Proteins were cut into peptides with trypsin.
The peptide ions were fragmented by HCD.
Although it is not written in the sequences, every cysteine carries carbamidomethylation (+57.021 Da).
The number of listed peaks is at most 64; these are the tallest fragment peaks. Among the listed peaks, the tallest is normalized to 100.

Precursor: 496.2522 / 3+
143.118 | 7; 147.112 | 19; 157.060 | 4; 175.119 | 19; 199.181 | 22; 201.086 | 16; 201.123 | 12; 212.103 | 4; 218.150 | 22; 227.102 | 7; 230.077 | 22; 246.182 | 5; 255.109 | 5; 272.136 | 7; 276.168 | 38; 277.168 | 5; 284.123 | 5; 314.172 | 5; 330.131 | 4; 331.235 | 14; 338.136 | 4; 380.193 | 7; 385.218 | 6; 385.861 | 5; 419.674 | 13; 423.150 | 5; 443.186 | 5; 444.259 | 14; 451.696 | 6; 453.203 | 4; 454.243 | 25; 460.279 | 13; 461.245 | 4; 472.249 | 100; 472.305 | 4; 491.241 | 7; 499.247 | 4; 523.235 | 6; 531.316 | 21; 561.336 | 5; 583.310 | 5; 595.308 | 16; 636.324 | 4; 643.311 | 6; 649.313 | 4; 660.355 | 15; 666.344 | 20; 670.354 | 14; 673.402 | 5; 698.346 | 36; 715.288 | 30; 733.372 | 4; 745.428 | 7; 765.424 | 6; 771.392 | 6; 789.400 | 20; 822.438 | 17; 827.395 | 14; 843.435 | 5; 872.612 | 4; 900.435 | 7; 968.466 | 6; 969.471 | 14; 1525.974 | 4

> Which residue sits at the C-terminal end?
Lysine, i.e. K.

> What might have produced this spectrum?
  DRLSPEEEAELAK (prob. 99%)

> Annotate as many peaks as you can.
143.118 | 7 [none]; 147.112 | 19 [y(1)]; 157.060 | 4 [none]; 175.119 | 19 [none]; 199.181 | 22 [none]; 201.086 | 16 [int(EA)]; 201.123 | 12 [y(2)-NH3]; 212.103 | 4 [none]; 218.150 | 22 [y(2)]; 227.102 | 7 [int(PE)]; 230.077 | 22 [none]; 246.182 | 5 [none]; 255.109 | 5 [b(2)-NH3]; 272.136 | 7 [b(2)]; 276.168 | 38 [none]; 277.168 | 5 [none]; 284.123 | 5 [none]; 314.172 | 5 [int(AEL)]; 330.131 | 4 [int(EEA)]; 331.235 | 14 [y(3)]; 338.136 | 4 [none]; 380.193 | 7 [none]; 385.218 | 6 [b(3)]; 385.861 | 5 [none]; 419.674 | 13 [none]; 423.150 | 5 [none]; 443.186 | 5 [none]; 444.259 | 14 [a(4)]; 451.696 | 6 [none]; 453.203 | 4 [none]; 454.243 | 25 [b(4)-H2O]; 460.279 | 13 [y(4)]; 461.245 | 4 [none]; 472.249 | 100 [b(4)]; 472.305 | 4 [none]; 491.241 | 7 [none]; 499.247 | 4 [y(9)-H2O++]; 523.235 | 6 [none]; 531.316 | 21 [y(5)]; 561.336 | 5 [none]; 583.310 | 5 [none]; 595.308 | 16 [none]; 636.324 | 4 [none]; 643.311 | 6 [none]; 649.313 | 4 [none]; 660.355 | 15 [y(6)]; 666.344 | 20 [none]; 670.354 | 14 [a(6)]; 673.402 | 5 [none]; 698.346 | 36 [b(6)]; 715.288 | 30 [none]; 733.372 | 4 [none]; 745.428 | 7 [none]; 765.424 | 6 [none]; 771.392 | 6 [y(7)-H2O]; 789.400 | 20 [y(7)]; 822.438 | 17 [none]; 827.395 | 14 [b(7)]; 843.435 | 5 [none]; 872.612 | 4 [none]; 900.435 | 7 [y(8)-H2O]; 968.466 | 6 [none]; 969.471 | 14 [none]; 1525.974 | 4 [none]